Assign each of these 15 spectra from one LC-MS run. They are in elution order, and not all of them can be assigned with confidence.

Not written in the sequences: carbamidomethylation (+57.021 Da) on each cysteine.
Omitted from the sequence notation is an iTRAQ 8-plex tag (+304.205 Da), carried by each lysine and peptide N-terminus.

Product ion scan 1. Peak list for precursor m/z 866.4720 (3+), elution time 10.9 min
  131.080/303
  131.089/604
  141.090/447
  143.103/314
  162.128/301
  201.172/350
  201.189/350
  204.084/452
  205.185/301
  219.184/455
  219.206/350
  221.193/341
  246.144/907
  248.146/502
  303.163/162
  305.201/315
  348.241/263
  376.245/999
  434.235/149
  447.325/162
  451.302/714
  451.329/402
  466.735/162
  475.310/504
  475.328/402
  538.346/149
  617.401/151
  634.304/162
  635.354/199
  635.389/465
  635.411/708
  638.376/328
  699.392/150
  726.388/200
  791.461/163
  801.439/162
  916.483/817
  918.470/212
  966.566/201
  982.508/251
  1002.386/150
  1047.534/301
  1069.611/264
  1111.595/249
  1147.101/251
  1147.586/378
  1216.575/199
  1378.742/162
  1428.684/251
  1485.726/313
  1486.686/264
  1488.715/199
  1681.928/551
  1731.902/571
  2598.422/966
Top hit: AVYYDPDTGKEDPSK (confidence 99%)
Residues the ladder does not order: P6-D12, S14-K15
Peak assignments: 538.346 (y2), 635.411 (y3), 1681.928 (y10), 1111.595 (y14++), 376.245 (b1), 475.310 (b2), 638.376 (b3), 801.439 (b4), 916.483 (b5), 617.401 (y3-H2O), 447.325 (a2)

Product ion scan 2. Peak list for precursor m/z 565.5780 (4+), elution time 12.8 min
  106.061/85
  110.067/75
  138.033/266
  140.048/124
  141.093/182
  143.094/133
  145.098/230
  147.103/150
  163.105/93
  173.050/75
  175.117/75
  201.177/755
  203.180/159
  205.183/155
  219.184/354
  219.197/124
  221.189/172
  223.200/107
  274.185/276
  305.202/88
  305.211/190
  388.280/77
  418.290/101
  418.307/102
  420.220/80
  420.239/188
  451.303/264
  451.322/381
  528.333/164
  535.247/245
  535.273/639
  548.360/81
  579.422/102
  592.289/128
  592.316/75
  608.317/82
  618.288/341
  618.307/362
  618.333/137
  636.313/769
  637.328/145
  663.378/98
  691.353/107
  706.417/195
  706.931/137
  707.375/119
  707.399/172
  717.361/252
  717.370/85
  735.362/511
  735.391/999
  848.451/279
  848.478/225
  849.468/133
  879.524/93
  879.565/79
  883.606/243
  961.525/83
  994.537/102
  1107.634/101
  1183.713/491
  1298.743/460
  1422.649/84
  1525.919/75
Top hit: DDTVILDGAGDKK (confidence 99%)
Residues the ladder does not order: G8-A9, G10-D11
Peak assignments: 451.322 (y1), 883.606 (y2), 528.333 (y4++), 1183.713 (y6), 1298.743 (y7), 706.417 (y8++), 420.239 (b1), 535.273 (b2), 636.313 (b3), 735.391 (b4), 848.478 (b5), 618.307 (b3-H2O), 717.370 (b4-H2O), 608.317 (a3), 305.211 (intact tag)

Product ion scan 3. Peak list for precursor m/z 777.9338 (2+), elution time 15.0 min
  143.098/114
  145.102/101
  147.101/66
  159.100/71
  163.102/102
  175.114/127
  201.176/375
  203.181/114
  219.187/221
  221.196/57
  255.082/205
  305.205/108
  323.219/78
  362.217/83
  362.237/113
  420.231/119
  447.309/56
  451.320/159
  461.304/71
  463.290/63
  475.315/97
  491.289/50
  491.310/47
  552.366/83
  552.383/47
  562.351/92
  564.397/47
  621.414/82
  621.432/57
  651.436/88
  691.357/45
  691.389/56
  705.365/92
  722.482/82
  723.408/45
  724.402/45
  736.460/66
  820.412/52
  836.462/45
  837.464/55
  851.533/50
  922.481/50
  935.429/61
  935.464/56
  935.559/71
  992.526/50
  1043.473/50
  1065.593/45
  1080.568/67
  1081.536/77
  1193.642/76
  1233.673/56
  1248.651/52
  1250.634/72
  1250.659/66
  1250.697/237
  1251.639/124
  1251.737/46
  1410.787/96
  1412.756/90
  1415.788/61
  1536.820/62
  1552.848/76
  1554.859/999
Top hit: GISAGGFAASGVTR (confidence 90%)
Protein match: Protein transport protein SEC23 (Ahy_B03g061792, A0A444ZRY2)
Residues the ladder does not order: G5-R14
Peak assignments: 922.481 (y10), 1080.568 (y12), 1193.642 (y13), 362.237 (b1), 475.315 (b2), 562.351 (b3), 1554.859 (precursor)

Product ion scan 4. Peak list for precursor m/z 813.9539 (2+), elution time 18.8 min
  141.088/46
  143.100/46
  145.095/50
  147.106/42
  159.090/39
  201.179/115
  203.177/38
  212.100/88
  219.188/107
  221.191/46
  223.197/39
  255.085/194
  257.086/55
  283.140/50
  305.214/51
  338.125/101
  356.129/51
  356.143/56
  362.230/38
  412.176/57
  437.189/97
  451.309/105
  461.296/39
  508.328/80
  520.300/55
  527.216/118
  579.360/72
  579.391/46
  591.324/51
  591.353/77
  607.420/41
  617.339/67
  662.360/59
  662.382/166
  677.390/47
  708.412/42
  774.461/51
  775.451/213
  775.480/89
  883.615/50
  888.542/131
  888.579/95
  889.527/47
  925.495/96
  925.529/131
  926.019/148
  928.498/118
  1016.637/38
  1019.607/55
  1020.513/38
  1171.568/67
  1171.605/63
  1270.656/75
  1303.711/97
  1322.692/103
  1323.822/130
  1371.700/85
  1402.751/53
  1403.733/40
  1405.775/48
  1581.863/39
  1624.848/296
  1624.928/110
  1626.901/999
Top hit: DSGILDDVGK (confidence 50%); else another sequence or form (confidence 50%)
Peak assignments: 677.390 (b4), 1020.513 (b7), 305.214 (intact tag)

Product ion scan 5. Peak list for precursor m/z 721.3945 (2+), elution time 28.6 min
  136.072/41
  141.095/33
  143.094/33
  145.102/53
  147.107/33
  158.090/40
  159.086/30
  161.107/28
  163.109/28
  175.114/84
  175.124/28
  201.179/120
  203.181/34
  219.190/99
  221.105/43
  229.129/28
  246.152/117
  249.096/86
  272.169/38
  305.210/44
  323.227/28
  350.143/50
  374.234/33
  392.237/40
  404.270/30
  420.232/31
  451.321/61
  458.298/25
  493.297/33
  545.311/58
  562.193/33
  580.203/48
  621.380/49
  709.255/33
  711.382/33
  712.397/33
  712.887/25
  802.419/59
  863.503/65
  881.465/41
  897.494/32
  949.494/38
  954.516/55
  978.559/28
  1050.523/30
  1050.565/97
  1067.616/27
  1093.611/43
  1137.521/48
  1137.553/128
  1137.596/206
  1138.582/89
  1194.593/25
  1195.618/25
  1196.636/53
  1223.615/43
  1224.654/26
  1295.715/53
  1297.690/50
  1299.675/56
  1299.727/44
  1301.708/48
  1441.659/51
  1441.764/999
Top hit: STFAWGLEAR (confidence 99%)
Residues the ladder does not order: A4-W5, L7-E8
Peak assignments: 175.124 (y1), 246.152 (y2), 545.311 (y5), 802.419 (y7), 949.494 (y8), 1050.523 (y9), 392.237 (b1), 493.297 (b2), 897.494 (b5), 954.516 (b6), 1196.636 (b8), 158.090 (y1-NH3), 229.129 (y2-NH3), 712.397 (precursor-H2O++), 712.887 (precursor-NH3++)

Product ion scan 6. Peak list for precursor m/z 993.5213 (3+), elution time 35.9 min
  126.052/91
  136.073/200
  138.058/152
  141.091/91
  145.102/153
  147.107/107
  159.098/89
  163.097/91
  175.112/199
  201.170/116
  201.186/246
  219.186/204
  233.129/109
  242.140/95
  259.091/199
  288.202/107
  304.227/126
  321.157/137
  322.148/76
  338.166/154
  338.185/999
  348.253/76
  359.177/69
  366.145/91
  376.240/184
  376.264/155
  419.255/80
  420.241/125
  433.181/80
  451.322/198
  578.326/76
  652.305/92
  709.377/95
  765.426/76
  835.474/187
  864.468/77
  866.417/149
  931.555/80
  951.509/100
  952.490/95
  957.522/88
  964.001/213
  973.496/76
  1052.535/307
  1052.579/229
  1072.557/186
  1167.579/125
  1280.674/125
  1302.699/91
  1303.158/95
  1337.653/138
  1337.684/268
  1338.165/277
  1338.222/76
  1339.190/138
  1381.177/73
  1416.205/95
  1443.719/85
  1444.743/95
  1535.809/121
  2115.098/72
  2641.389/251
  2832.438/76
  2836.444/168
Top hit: AGSISDRPYGGGIYLDTSVLQADYR (confidence 90%)
Protein match: L-ascorbate oxidase (Ahy_A08g037718, A0A445BRK8)
Residues the ladder does not order: A1-D6, R7-I13, V19-L20, Q21-D23, Y24-R25
Peak assignments: 338.185 (y2), 652.305 (y5), 864.468 (y7), 951.509 (y8), 1052.535 (y9), 1167.579 (y10), 1280.674 (y11), 1443.719 (y12), 1072.557 (y19++), 1535.809 (b13), 964.001 (b16++), 2115.098 (b18), 2641.389 (b23), 321.157 (y2-NH3), 348.253 (a1)

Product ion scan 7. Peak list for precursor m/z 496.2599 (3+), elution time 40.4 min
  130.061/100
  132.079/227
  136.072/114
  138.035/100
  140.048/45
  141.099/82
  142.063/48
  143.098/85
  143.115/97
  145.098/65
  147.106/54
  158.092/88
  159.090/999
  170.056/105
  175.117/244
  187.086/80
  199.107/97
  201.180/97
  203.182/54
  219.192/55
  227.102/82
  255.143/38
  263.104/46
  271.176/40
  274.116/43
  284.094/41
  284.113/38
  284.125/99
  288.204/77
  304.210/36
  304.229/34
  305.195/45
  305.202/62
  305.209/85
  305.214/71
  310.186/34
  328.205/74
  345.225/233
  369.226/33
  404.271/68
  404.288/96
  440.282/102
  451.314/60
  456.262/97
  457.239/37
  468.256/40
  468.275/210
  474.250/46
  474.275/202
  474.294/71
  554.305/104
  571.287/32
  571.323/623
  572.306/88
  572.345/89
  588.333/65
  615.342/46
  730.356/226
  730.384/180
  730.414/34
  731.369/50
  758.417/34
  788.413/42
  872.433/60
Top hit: YFDWPEGLR (confidence 99%)
Protein match: fructose-bisphosphatase (Ahy_B03g063337, A0A444ZWW0)
Residues the ladder does not order: none
Peak assignments: 175.117 (y1), 288.204 (y2), 345.225 (y3), 474.275 (y4), 571.323 (y5), 872.433 (y7), 468.275 (b1), 615.342 (b2), 730.384 (b3), 158.092 (y1-NH3), 271.176 (y2-NH3), 456.262 (y4-H2O), 457.239 (y4-NH3), 440.282 (a1), 199.107 (internal PE-CO), 227.102 (internal PE), 263.104 (internal FD), 284.125 (internal PEG), 159.090 (imm. W), 305.214 (intact tag)

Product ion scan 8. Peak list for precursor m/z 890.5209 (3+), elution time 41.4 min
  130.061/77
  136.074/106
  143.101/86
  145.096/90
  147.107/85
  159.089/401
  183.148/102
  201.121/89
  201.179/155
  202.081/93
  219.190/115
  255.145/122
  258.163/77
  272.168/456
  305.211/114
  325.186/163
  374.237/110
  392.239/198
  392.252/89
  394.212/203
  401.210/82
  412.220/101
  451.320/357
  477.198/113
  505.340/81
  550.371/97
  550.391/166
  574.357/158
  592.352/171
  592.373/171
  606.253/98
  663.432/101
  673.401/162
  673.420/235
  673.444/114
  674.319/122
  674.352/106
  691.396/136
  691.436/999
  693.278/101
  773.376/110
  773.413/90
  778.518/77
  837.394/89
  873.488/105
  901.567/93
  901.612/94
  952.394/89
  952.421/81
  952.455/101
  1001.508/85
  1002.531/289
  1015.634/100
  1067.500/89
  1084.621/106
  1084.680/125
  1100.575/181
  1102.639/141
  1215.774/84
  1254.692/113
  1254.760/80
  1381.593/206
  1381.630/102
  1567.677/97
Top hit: SISVPINSIISPSYEEVVK (confidence 90%)
Protein match: J domain-containing protein (Ahy_A02g006731, A0A445EB96)
Residues the ladder does not order: I2-S3, P5-I6, N7-S8, I9-S11, P12-V17
Peak assignments: 451.320 (y1), 550.391 (y2), 1254.692 (y8), 392.239 (b1), 592.352 (b3), 691.436 (b4), 901.567 (b6), 1102.639 (b8), 574.357 (b3-H2O), 673.420 (b4-H2O), 1084.621 (b8-H2O), 663.432 (a4), 325.186 (internal PIN), 412.220 (internal PINS), 477.198 (internal PSYE), 136.074 (imm. Y), 305.211 (intact tag)

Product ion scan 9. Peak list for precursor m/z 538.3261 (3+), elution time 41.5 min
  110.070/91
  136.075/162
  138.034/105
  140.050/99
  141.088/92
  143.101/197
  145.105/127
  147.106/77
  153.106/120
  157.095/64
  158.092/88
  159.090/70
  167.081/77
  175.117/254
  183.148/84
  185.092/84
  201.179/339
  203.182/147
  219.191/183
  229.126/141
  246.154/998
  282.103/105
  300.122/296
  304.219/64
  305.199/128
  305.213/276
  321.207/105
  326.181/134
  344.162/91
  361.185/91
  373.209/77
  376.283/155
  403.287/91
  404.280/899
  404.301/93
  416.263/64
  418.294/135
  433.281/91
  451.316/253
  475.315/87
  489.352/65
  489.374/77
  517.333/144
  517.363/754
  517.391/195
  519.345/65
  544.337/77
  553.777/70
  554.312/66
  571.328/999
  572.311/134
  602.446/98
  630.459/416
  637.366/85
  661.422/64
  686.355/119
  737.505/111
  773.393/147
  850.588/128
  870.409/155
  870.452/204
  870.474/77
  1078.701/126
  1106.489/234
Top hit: VLLLPSDPLDAR (confidence 99%)
Residues the ladder does not order: L4-P5, P8-L9
Peak assignments: 175.117 (y1), 246.154 (y2), 361.185 (y3), 571.328 (y5), 686.355 (y6), 773.393 (y7), 404.280 (b1), 517.363 (b2), 630.459 (b3), 158.092 (y1-NH3), 229.126 (y2-NH3), 344.162 (y3-NH3), 376.283 (a1), 489.374 (a2), 602.446 (a3), 167.081 (internal PS-H2O), 185.092 (internal PS), 300.122 (internal PSD), 305.213 (intact tag)

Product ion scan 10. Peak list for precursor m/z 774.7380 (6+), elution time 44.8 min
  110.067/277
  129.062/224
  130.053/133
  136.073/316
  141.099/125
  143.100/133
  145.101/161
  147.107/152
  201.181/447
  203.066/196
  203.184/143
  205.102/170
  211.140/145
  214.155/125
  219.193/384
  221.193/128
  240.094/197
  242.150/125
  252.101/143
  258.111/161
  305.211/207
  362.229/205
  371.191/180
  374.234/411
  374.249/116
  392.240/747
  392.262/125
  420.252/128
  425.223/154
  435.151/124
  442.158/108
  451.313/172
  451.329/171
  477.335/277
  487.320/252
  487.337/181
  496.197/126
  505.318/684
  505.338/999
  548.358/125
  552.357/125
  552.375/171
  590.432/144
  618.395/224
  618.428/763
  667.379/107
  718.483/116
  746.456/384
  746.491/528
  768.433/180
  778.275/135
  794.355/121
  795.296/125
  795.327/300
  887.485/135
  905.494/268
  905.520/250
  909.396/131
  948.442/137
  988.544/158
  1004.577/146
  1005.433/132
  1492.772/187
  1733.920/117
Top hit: SLLQIGGGENEHNPLTMSDEQILEQIYSTHVHTDTK (confidence 90%)
Protein match: Protein SIEVE ELEMENT OCCLUSION B (DS421_19g660000, A0A6B9V9X0)
Residues the ladder does not order: L3-Q4, I5-E24, Q25-I26, Y27-H30
Peak assignments: 451.313 (y1), 552.357 (y2), 667.379 (y3), 768.433 (y4), 905.494 (y5), 1004.577 (y6), 1492.772 (y10), 1733.920 (y12), 392.240 (b1), 505.338 (b2), 746.456 (b4), 887.485 (y5-H2O), 487.320 (b2-H2O), 477.335 (a2), 371.191 (internal EQI), 435.151 (internal TMSD), 136.073 (imm. Y), 305.211 (intact tag)

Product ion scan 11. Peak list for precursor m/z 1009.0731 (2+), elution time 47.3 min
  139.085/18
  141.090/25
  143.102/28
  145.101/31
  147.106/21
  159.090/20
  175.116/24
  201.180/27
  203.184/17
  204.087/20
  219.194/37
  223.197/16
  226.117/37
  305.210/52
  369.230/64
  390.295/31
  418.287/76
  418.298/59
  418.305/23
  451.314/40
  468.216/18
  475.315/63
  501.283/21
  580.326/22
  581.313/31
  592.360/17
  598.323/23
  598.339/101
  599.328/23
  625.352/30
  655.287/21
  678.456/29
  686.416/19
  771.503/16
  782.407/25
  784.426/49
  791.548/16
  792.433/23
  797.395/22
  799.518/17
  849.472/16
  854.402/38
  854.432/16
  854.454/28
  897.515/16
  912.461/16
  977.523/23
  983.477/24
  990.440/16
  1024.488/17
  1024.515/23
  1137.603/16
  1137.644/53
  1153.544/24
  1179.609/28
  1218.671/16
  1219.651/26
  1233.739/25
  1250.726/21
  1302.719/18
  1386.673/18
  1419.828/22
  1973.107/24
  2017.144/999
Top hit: LGPGGISFSIWPPTQR (confidence 90%)
Residues the ladder does not order: P3-G5, I6-I10, P13-Q15
Peak assignments: 175.116 (y1), 501.283 (y4), 598.323 (y5), 418.298 (b1), 475.315 (b2), 686.416 (b5), 1233.739 (b10), 580.326 (y5-H2O), 581.313 (y5-NH3), 390.295 (a1), 159.090 (imm. W)

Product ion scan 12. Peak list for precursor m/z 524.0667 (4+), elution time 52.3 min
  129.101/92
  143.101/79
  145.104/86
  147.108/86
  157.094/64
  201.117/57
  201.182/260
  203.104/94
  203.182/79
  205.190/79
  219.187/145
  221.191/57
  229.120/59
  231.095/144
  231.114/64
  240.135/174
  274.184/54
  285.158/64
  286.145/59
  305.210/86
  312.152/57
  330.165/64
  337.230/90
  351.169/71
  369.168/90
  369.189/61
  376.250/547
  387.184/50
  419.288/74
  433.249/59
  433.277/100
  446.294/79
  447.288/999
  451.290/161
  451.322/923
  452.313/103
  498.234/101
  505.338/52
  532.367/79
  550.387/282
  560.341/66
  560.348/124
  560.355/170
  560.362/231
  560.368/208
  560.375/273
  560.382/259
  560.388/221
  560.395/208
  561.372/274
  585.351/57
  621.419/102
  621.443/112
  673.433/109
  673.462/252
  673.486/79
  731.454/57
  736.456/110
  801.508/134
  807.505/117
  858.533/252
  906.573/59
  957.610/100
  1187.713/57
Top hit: AAILQGVTEVADAVK (confidence 99%)
Residues the ladder does not order: T8-E9, V10-A11
Peak assignments: 451.322 (y1), 550.387 (y2), 621.419 (y3), 736.456 (y4), 906.573 (y6), 376.250 (b1), 447.288 (b2), 560.368 (b3), 673.462 (b4), 801.508 (b5), 858.533 (b6), 957.610 (b7), 1187.713 (b9), 419.288 (a2), 532.367 (a3), 229.120 (internal EV), 285.158 (internal QGV), 330.165 (internal VTE)

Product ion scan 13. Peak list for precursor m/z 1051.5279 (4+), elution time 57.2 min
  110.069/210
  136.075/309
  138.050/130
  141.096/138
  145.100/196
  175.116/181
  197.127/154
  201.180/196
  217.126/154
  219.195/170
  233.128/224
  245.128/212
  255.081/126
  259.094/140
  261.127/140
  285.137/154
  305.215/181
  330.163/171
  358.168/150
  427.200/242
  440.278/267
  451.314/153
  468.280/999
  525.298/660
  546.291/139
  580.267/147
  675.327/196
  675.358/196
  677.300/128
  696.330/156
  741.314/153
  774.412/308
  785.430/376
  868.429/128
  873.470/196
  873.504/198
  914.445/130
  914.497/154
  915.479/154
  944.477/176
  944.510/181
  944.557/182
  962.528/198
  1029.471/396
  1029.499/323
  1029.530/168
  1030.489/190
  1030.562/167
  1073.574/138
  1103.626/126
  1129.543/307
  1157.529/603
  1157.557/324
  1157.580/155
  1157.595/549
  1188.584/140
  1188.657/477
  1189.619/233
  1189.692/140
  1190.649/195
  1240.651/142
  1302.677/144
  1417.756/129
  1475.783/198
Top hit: YGPYEDQPPYSYSPVLVHFENNNPFAVVEELER (confidence 90%)
Residues the ladder does not order: P3-E5, P8-N22, N23-F25, E30-E32
Peak assignments: 175.116 (y1), 546.291 (y4), 675.327 (y5), 774.412 (y6), 873.470 (y7), 944.510 (y8), 1302.677 (y11), 468.280 (b1), 525.298 (b2), 914.445 (b5), 1029.471 (b6), 1157.529 (b7), 1073.574 (y9-H2O), 440.278 (a1), 1129.543 (a7), 110.069 (imm. H), 136.075 (imm. Y), 305.215 (intact tag)

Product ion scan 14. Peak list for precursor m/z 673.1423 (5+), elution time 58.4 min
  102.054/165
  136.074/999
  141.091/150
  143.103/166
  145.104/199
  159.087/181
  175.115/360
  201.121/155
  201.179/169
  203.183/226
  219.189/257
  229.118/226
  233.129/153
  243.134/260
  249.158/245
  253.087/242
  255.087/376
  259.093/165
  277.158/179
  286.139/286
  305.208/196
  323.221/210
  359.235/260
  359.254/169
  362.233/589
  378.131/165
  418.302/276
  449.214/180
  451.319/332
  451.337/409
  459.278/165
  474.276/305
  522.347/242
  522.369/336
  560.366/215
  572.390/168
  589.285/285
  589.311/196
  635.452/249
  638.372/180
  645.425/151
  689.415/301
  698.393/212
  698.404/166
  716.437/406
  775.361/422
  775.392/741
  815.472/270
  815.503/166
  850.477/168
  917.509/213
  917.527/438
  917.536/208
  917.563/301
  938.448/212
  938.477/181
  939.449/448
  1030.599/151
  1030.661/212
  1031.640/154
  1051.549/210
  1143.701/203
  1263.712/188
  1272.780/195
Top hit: GPLGSVYLDGIDFDIEGGSNLYWDDLAR (confidence 90%)
Protein match: Acidic endochitinase (DS421_19g668200, A0A6B9VCC1)
Residues the ladder does not order: P2-S5, Y7-G10, I11-N20, L26-R28
Peak assignments: 359.235 (y3), 474.276 (y4), 589.285 (y5), 775.361 (y6), 938.448 (y7), 1051.549 (y8), 362.233 (b1), 716.437 (b5), 815.503 (b6), 1263.712 (b10), 698.404 (b5-H2O), 378.131 (internal DFD), 136.074 (imm. Y)

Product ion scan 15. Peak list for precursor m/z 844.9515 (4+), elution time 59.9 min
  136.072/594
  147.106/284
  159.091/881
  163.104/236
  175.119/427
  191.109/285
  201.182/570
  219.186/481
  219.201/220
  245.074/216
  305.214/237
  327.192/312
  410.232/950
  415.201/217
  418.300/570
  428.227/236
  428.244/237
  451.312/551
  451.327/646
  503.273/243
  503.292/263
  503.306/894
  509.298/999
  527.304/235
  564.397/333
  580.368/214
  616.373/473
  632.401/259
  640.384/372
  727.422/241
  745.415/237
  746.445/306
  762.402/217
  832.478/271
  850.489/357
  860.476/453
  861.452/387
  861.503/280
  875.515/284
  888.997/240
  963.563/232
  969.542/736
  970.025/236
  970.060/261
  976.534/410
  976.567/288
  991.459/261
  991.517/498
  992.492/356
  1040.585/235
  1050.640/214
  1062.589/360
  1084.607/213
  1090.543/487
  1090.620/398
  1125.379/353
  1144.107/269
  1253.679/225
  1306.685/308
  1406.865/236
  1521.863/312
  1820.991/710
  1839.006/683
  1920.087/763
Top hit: LANEEKLDETSVWYVMDELGSALR (confidence 99%)
Residues the ladder does not order: A2-E5, K6-L7, E9-S11, V15-D17, G20-L23
Peak assignments: 175.119 (y1), 503.292 (y5), 616.373 (y6), 745.415 (y7), 1090.543 (y10), 418.300 (b1), 861.452 (b5), 1406.865 (b7), 1521.863 (b8), 1839.006 (b11), 969.542 (b12++), 1062.589 (b13++), 1144.107 (b14++), 727.422 (y7-H2O), 1820.991 (b11-H2O), 1920.087 (b12-H2O), 159.091 (imm. W), 305.214 (intact tag)

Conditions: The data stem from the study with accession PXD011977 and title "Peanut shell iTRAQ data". The biological material was derived from Arachis hypogaea. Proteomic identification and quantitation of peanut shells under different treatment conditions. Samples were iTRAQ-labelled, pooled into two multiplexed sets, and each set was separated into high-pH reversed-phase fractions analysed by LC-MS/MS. Recorded for this sample: run type: fraction series; material: shell; extract: high-pH reversed-phase peptide fraction; itraq channels: mixed treatment conditions. The proteins underwent trypsin digestion. MS used: TripleTOF 5600.